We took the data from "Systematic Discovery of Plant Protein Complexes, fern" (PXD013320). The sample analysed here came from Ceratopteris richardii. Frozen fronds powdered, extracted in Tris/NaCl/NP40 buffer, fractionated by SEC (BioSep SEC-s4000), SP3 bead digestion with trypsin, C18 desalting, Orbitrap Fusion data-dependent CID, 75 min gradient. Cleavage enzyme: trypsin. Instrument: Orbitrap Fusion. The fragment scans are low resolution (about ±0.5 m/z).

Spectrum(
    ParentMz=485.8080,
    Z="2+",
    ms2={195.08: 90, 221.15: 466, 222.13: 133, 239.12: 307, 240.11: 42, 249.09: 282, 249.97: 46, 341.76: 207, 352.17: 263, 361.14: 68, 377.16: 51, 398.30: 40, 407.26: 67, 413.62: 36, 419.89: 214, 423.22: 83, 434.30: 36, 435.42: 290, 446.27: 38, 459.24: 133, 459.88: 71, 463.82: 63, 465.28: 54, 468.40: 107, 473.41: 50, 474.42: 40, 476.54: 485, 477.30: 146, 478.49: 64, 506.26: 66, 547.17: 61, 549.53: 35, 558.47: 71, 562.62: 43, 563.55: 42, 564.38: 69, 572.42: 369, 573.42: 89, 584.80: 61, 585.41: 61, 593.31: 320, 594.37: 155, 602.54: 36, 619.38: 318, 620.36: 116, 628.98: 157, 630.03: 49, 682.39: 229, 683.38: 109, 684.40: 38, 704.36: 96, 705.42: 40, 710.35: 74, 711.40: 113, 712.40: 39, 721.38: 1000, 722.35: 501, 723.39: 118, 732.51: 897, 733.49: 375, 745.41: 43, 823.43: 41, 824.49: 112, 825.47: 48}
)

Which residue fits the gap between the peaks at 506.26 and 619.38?
Spacing 113.12 -> leucine or isoleucine (L/I), residue mass 113.08.

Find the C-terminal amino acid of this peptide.
K (lysine).

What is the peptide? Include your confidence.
{"THLLVFLK": 0.99}

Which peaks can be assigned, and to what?
407.26 y3 +FLK; 506.26 y4 +V; 619.38 y5 +L; 732.51 y6 +L; 435.42 y7++ +H; 239.12 b2 +TH; 352.17 b3 +L; 465.28 b4 +L; 564.38 b5 +V; 711.40 b6 +F; 824.49 b7 +L; 221.15 b2-H2O; 476.54 precursor-H2O++; 620.36 y5 isotope; 712.40 b6 isotope; 733.49 y6 isotope; 825.47 b7 isotope

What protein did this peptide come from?
Uncharacterized protein (KP509_32G017100, A0A8T2QS01), residues 218 to 225.